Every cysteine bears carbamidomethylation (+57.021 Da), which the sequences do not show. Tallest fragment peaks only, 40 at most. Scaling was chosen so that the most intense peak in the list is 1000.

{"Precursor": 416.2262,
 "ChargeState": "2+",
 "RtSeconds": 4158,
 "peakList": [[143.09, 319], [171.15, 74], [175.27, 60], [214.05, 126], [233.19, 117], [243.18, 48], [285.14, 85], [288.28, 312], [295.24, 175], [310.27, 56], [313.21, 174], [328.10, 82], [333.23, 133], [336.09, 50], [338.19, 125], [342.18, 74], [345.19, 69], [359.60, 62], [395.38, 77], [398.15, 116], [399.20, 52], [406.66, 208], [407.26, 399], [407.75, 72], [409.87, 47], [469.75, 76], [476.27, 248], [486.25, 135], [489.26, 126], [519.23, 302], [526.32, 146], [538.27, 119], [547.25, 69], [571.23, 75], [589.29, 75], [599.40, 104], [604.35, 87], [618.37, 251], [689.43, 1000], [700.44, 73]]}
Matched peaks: y2 333.23 | y3 519.23 | y4 618.37 | y5 689.43 | y5^2 345.19 | b2 143.09 | b3 214.05 | b4 313.21 | b4-H2O 295.24 | precursor-H2O^2 407.26
Plausible peptides: {"AAAVWWK": "95%"}
Mods: none
Matched intensity: 49%
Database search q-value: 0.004
Protein match: Beta-glucosidase (AB1Y20_022941, A0AB34JE33)
Organism: Prymnesium parvum
Precursor neutral mass: 830.438 Da

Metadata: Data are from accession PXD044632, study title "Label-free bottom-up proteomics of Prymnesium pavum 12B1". Organism of origin: Prymnesium parvum. Conditions of this sample: strain: 12B1; material: lyophilized cell pellet; extract: tryptic peptides (urea/SDS lysate). The proteins had been digested by trypsin. Note that the data were acquired on Orbitrap Fusion with CID fragmentation. MS2 resolution: low (0.5 m/z tolerance).